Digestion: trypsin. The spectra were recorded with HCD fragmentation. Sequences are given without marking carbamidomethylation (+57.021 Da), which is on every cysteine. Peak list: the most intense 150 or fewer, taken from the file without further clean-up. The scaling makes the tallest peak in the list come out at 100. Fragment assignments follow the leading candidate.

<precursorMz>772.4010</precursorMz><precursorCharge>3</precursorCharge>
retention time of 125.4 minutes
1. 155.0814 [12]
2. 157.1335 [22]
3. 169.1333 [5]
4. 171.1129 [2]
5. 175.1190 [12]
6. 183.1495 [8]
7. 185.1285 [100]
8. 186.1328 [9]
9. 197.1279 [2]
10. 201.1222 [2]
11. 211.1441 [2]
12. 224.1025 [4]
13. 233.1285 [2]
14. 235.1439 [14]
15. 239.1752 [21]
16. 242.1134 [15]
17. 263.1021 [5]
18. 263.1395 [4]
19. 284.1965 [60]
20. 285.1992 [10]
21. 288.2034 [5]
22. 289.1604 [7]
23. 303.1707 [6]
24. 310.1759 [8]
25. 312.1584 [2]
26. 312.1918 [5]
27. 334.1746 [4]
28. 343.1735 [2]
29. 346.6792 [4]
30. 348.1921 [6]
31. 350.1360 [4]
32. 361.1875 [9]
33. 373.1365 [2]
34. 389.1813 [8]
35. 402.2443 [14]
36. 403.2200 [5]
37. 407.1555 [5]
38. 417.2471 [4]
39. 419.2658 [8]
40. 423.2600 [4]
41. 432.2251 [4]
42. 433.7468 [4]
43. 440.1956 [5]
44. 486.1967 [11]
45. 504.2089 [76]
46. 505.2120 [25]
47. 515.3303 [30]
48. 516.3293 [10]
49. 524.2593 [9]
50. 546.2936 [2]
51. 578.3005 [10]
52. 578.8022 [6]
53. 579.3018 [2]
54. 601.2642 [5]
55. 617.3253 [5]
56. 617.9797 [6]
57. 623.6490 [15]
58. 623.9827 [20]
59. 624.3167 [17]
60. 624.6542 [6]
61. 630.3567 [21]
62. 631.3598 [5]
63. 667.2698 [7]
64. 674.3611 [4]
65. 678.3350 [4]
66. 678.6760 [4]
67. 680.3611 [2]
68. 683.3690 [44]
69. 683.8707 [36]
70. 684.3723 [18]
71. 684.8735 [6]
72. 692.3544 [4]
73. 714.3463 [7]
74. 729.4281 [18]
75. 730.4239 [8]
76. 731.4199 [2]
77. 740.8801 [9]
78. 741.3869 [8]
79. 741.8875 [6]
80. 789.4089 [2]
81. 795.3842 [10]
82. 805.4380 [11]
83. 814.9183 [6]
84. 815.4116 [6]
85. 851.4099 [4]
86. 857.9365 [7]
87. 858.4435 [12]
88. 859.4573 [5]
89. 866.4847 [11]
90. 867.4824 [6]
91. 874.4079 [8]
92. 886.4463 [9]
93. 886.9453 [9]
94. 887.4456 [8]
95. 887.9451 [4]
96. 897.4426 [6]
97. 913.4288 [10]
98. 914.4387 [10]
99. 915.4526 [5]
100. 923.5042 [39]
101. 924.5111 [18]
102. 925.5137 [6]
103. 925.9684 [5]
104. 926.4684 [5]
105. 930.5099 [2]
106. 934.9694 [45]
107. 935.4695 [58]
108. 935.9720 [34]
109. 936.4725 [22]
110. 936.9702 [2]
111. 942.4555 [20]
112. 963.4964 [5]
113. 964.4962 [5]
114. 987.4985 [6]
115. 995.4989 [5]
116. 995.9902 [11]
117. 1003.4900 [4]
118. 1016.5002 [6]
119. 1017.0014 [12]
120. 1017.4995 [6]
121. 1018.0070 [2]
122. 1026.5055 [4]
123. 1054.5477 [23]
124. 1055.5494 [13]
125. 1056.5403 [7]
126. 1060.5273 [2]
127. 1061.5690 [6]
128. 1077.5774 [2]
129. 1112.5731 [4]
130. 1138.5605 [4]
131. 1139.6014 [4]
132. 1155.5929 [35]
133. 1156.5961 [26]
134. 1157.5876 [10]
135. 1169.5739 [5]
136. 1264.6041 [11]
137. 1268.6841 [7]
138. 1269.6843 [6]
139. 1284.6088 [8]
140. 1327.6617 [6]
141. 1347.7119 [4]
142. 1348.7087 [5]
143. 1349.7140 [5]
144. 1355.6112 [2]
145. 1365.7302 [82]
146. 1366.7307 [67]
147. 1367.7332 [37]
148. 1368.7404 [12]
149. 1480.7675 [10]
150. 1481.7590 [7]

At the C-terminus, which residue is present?
Arginine, symbol R.

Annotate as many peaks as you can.
155.08 → PG internal
157.13 → a2
171.11 → AV internal
175.12 → y1
183.15 → PI-CO internal
185.13 → b2
186.13 → b2 iso1
211.14 → PI internal
224.10 → PGS-H2O internal
235.14 → VY-CO internal
242.11 → PGS internal
263.10 → FD internal
263.14 → VY internal
284.20 → b3
285.20 → b3 iso1
289.16 → y2
312.19 → PIT internal
334.17 → AVY internal
350.14 → SFD internal
389.18 → PGSF internal
402.24 → y3
407.16 → GSFD internal
433.75 → y7++
504.21 → PGSFD internal
505.21 → PGSFD internal iso1
515.33 → y4
516.33 → y4 iso1
578.30 → y10++
578.80 → y10++ iso1
579.30 → y10++ iso2
601.26 → PGSFDP internal
630.36 → y5
631.36 → y5 iso1
674.36 → y12-H2O++
683.37 → y12++
683.87 → y12++ iso1
684.37 → y12++ iso2
684.87 → y12++ iso3
729.43 → y6
740.88 → y13++
741.39 → y13++ iso1
741.89 → y13++ iso2
857.94 → y15++
858.44 → y15++ iso1
866.48 → y7
867.48 → y7 iso1
886.45 → y16++
886.95 → y16++ iso1
887.45 → y16++ iso2
887.95 → y16++ iso3
923.50 → y8
924.51 → y8 iso1
925.51 → y8 iso2
925.97 → y17-H2O++
926.47 → y17-H2O++ iso1
934.97 → y17++
935.47 → y17++ iso1
935.97 → y17++ iso2
936.47 → y17++ iso3
1016.50 → y18++
1017.00 → y18++ iso1
1017.50 → y18++ iso2
1018.01 → y18++ iso3
1054.55 → y9
1055.55 → y9 iso1
1138.56 → y10-NH3
1155.59 → y10
1156.60 → y10 iso1
1268.68 → y11
1269.68 → y11 iso1
1347.71 → y12-H2O
1348.71 → y12-NH3
1349.71 → y12-NH3 iso1
1365.73 → y12
1366.73 → y12 iso1
1367.73 → y12 iso2
1368.74 → y12 iso3
1480.77 → y13
1481.76 → y13 iso1

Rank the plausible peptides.
IAVYPGSFDPITMGHVDIINR, probability 0.99

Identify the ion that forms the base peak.
That's b2 at m/z 185.1285, in other words the first 2 residues (IA), charge 1+.

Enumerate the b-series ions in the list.
b2 and b3.